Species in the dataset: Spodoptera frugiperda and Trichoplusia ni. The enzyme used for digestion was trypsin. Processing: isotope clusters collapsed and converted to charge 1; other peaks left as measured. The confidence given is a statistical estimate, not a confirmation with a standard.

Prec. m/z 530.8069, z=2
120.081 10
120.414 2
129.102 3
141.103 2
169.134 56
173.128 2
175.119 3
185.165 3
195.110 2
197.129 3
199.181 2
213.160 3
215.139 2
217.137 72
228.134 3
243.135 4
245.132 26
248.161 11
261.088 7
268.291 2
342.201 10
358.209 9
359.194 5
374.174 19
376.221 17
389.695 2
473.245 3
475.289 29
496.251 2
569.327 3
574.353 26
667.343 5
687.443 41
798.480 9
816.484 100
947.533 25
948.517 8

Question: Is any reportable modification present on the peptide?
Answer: No.

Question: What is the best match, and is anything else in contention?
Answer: LMELVVQTK
P(correct): 99%
Other contenders: none found

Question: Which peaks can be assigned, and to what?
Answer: 816.484 = y7 | 217.137 = a2 | 687.443 = y6 | 475.289 = y4 | 574.353 = y5 | 245.132 = b2 | 947.533 = y8 | 374.174 = b3 | 376.221 = y3 | 248.161 = y2 | 342.201 = internal ELV | 358.209 = y3-H2O | 798.480 = y7-H2O | 359.194 = y3-NH3 | 243.135 = internal EL | 473.245 = internal MELV | 129.102 = y1-H2O | 185.165 = internal LV-CO | 228.134 = internal VQ | 213.160 = internal LV | 215.139 = internal EL-CO

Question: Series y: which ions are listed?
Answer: y2, y3, y4, y5, y6, y7 and y8.